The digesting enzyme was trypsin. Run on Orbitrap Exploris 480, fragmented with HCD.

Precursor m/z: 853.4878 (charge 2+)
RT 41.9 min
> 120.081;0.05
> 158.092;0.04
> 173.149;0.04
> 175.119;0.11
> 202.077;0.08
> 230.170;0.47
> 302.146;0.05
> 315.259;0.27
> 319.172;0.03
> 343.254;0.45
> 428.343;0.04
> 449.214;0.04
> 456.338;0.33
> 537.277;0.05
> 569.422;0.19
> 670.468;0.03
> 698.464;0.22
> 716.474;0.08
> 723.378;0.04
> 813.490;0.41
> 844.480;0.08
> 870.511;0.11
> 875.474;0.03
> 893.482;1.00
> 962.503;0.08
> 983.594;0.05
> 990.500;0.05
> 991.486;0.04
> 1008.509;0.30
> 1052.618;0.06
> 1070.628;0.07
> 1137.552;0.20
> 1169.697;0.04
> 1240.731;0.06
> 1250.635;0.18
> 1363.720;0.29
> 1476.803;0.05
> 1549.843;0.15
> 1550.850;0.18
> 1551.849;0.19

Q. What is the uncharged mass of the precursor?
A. The m/z less the proton mass (1.00728), all multiplied by 2, is 1704.961 Da.

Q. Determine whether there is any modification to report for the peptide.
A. Yes, it has a TMT 6/10/11-plex tag on the N-terminus and deamidation on N5.

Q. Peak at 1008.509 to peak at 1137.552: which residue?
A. The spacing comes out at 129.043. That corresponds to glutamate (E), residue mass 129.043.

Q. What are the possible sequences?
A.
#1 (tmt)-ILLEN(deam)GISVAFSGR	99%

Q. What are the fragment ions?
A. y1 175.119, y3 319.172, y5 537.277, y7 723.378, y9 893.482, y10 1008.509, y11 1137.552, y12 1250.635, y13 1363.720, b1 343.254, b2 456.338, b3 569.422, b4 698.464, b5 813.490, b6 870.511, b7 983.594, b8 1070.628, b9 1169.697, b10 1240.731, y1-NH3 158.092, y3-NH3 302.146, y4-NH3 449.214, y9-H2O 875.474, y10-H2O 990.500, y10-NH3 991.486, b8-H2O 1052.618, a1 315.259, a2 428.343, a4 670.468, p-H2O++ 844.480, F immonium 120.081, tag ion 230.170

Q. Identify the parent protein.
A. SDR family oxidoreductase (EU348_02605, A0A411DIK6, Chryseobacterium indologenes), residues 23 to 36.

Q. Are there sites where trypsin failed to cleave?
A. It has none.

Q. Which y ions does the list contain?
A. y1, y3, y5, y7, y9, y10, y11, y12 and y13.

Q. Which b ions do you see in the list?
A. b1, b2, b3, b4, b5, b6, b7, b8, b9 and b10.